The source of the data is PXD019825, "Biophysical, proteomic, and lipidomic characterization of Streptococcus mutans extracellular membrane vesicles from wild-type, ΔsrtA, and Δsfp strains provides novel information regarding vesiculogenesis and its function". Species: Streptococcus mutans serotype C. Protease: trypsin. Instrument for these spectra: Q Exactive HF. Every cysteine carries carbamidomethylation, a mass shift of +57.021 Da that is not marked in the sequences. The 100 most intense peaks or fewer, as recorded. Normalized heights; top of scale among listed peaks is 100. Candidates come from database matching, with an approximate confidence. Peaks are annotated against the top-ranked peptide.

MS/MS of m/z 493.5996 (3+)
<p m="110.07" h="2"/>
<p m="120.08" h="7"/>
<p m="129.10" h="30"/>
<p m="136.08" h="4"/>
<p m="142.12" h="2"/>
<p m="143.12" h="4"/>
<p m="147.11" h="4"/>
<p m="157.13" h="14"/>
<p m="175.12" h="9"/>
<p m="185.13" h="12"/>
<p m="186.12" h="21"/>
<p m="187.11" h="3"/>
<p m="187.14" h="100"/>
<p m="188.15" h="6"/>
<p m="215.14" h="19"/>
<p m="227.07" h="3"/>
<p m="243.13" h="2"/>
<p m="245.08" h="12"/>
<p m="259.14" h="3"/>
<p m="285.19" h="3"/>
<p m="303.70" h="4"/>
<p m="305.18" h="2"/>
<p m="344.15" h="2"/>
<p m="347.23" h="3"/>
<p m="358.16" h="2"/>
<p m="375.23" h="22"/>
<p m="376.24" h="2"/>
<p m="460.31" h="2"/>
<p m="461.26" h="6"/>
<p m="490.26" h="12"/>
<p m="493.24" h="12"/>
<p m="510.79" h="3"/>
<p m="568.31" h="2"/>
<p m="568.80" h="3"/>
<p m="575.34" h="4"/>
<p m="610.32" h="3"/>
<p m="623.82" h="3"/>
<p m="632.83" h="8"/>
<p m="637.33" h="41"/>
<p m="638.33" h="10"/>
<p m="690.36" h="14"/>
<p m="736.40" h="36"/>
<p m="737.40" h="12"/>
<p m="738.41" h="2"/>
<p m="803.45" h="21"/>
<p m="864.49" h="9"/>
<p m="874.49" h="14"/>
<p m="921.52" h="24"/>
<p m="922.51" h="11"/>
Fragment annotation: y1 +R at 175.12; y3 +VT at 375.23; y4 +D at 490.26; y5 +F at 637.33; y6 +V at 736.40; y7 +K at 864.49; y8 +G at 921.52; y8(2+) at 461.26; y9(2+) +V at 510.79; y10(2+) +D at 568.31; y11(2+) +E at 632.83; b2 +TL at 215.14; y2-17 at 259.14; y11-18(2+) at 623.82; a2 at 187.14; internal GK at 186.12; internal ED-18 at 227.07; internal LE at 243.13; internal ED at 245.08; internal VGK at 285.19; internal EDV at 344.15; internal LED at 358.16; Imm-F at 120.08; a2 M+1 at 188.15; y3 M+1 at 376.24; y10(2+) M+1 at 568.80; y5 M+1 at 638.33; y6 M+1 at 737.40; y6 M+2 at 738.41
Shortlist:
1. TLEDVGKVFDVTR [99%]
Mods: none
Chemical formula: C65H107N17O22
Mass error: -0.5 ppm
Matched intensity: 70%
Backbone bonds with an ion: 10 of 12
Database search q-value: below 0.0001
Measured neutral mass: 1477.777 Da
Residues the ladder does not order: T1-L2, V11-T12
Probably co-isolated: LALDDISLK/2 at m/z 494.29, with y1 at 147.11; b2 at 185.13; y3 at 347.23; y4 at 460.31; y5 at 575.34; y6 at 690.36; y7 at 803.45